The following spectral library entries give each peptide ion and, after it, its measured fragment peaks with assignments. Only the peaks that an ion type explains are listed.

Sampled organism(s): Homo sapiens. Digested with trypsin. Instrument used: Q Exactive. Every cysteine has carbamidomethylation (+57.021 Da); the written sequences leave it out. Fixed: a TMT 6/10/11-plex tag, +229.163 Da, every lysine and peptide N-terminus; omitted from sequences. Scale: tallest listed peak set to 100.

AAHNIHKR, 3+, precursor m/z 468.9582
110.072 / 50.9 (H immonium), 175.121 / 60.2 (y1)
230.171 / 100.0 (intact tag), 255.156 / 19.8 (b3^2+)
273.213 / 11.5 (a1), 301.209 / 13.1 (b1)
312.178 / 66.7 (b4^2+), 463.285 / 52.7 (precursor-17^3+)
509.305 / 25.7 (b3), 517.318 / 21.3 (y6^2+)
552.834 / 27.0 (y7^2+)
Posterior probability: 95%

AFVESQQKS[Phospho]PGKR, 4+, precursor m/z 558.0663
102.056 / 1.1 (E immonium), 175.120 / 3.0 (y1)
230.171 / 6.9 (intact tag), 301.209 / 2.2 (b1)
335.217 / 2.1 (y4-17^2+), 343.730 / 43.8 (y4^2+)
448.277 / 3.3 (b2), 533.572 / 100.0 (precursor-98^4+)
533.822 / 79.2 (precursor-98^4+ isotope), 547.347 / 3.9 (b3)
676.390 / 4.6 (b4), 688.902 / 2.7 (b8^2+)
723.413 / 29.1 (b9-98^2+), 763.420 / 1.2 (b5)
Posterior probability: 99%

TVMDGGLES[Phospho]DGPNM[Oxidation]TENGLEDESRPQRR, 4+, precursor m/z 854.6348
102.056 / 24.0 (E immonium), 175.119 / 69.3 (y1)
212.103 / 17.2 (int(PN)), 230.171 / 48.3 (intact tag)
400.236 / 14.5 (y6^2+), 430.287 / 25.4 (b2)
464.758 / 37.8 (y7^2+), 522.271 / 16.0 (y8^2+)
671.846 / 25.0 (y11^2+), 676.356 / 23.1 (b4)
682.322 / 15.2 (y17^3+), 701.327 / 16.7 (y18^3+)
728.866 / 50.7 (y12^2+), 784.376 / 42.8 (y13-18^2+)
790.398 / 87.1 (b6), 793.385 / 51.1 (y13^2+)
830.139 / 16.5 (precursor-98^4+), 834.901 / 52.8 (y14-18^2+)
843.912 / 100.0 (y14^2+), 875.484 / 15.2 (a7)
885.431 / 17.0 (y15-64^2+), 903.482 / 52.4 (b7)
917.429 / 17.2 (y15^2+), 1014.471 / 23.7 (y17-17^2+)
1216.572 / 15.2 (b10-98)
Posterior probability: 90%
Could also be: TVM[Oxidation]DGGLES[Phospho]DGPNMTENGLEDESRPQRR (10%)

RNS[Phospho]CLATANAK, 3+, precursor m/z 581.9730
230.172 / 100.0 (intact tag), 250.662 / 7.4 (b2^2+)
285.173 / 33.4 (b3-98^2+), 365.189 / 56.3 (b4-98^2+)
376.278 / 43.6 (y1), 421.730 / 11.0 (b5-98^2+)
447.315 / 27.4 (y2), 457.250 / 14.9 (b6-98^2+)
470.720 / 21.1 (b5^2+), 506.238 / 19.7 (b6^2+)
507.774 / 19.7 (b7-98^2+), 547.758 / 29.8 (b7-18^2+)
549.316 / 78.5 (precursor-98^3+), 561.361 / 48.1 (y3)
569.344 / 8.4 (b3-98), 600.310 / 10.3 (b9-98^2+)
632.398 / 36.0 (y4), 733.444 / 38.3 (y5)
804.483 / 21.6 (y6)
Posterior probability: 99%

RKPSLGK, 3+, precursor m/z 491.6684
230.172 / 40.2 (intact tag), 372.271 / 12.2 (b2^2+)
376.278 / 6.4 (y1), 386.272 / 7.6 (b1)
433.297 / 8.8 (y2), 485.995 / 100.0 (precursor-17^3+)
544.369 / 16.1 (y6^2+), 730.471 / 20.2 (y5)
Posterior probability: 95%